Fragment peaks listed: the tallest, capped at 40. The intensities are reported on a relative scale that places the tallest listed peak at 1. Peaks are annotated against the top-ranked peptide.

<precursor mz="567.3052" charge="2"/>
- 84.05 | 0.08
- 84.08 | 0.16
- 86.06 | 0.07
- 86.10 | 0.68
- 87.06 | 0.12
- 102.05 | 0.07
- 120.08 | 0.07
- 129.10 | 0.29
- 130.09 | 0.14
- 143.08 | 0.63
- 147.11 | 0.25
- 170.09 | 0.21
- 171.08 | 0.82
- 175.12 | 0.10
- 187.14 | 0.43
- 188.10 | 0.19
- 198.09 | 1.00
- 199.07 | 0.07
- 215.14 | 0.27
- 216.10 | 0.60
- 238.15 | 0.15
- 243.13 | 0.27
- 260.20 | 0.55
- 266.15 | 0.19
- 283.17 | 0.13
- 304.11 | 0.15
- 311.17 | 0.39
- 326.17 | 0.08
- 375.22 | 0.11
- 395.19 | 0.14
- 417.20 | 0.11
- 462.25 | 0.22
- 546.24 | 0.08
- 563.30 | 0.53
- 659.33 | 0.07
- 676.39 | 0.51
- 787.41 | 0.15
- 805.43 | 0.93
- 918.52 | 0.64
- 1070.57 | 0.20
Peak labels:
  147.11 y1
  260.20 y2
  375.22 y3
  462.25 y4
  563.30 y5
  676.39 y6
  805.43 y7
  918.52 y8
  216.10 b2
  129.10 y1-H2O
  130.09 y1-NH3
  787.41 y7-H2O
  198.09 b2-H2O
  311.17 b3-H2O
  87.06 a1
  188.10 a2
  187.14 internal-TI-CO
  215.14 internal-TI
  243.13 internal-IE
  304.11 internal-TSD
  417.20 internal-ITSD
  84.05 immonium E-H2O
  84.08 immonium K-NH3
  86.10 immonium L/I
  102.05 immonium E
Rank 1: [Carbamidomethyl]-GTIEITSDLK
Estimated confidence: 0.70

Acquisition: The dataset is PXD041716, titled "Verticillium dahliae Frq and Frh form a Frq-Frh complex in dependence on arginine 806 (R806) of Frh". The sample was taken from Verticillium dahliae JR2. The sample: strain: JR2; material: mycelium; medium: simulated xylem medium; time: 2 days; extract: GFP pull-down eluate. Proteins were cut into peptides with trypsin. Mass spectrometer: Q Exactive HF. These are deconvoluted peaks, so an ion of higher charge, the precursor included, can appear at its 1+ m/z.